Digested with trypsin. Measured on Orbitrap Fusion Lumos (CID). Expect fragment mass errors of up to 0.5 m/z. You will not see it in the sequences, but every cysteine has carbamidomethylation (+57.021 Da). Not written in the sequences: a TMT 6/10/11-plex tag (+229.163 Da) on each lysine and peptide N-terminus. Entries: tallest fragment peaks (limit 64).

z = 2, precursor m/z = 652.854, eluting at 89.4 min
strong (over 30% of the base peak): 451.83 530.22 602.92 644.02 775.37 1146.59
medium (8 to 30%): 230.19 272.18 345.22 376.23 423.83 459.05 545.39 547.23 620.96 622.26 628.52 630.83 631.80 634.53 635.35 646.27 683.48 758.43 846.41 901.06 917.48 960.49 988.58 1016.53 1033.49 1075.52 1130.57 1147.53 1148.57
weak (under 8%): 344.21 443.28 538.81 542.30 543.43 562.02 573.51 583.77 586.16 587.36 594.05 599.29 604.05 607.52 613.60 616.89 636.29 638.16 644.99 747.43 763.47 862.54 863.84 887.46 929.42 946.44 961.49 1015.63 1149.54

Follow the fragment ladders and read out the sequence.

The precursor ion (m/z 652.854, charge 2+) has a neutral mass of 1303.693 Da.

From a start of water plus a proton (19.018), the y ions read from the C-terminal end:
y 530.22: +511.20 = a gap of unknown composition
y 758.43: +228.21 = a gap consistent with D + L/I, or E + V, or M + P, or N + N
y 887.46: +129.03 = E
Step from the final y ion to the whole peptide (MH+): 417.24 = a gap consistent with G + M, or S + T, after taking off the terminal +229.16

Here is the b series, read from the N-terminus and starting from a proton (1.007):
b 547.23: +546.22 = a gap consistent with M + W, after taking off the terminal +229.16
b 646.27: +99.04 = V
b 775.37: +129.10 = E
b 846.41: +71.04 = A
b 917.48: +71.07 = A
b 1016.53: +99.05 = V
b 1130.57: +114.04 = N
From the final b ion to the full peptide (MH+, water subtracted): 156.12 = R

That gives <gap 417.24>EVEAAVNR; these steps do not settle the rest.

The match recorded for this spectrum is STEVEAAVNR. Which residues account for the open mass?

[+229.1629]-ST accounts for the 417.24 gap (calc. 417.243).
Calculated mass 1303.693 Da; observed 1303.693 Da.

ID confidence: confident
Interpreted peaks:
272.18 y2-17
530.22 y5
547.23 b3
644.02 precursor-18(2+)
646.27 b4
747.43 a5
758.43 y7
775.37 b5
846.41 b6
887.46 y8
917.48 b7
1016.53 b8
1130.57 b9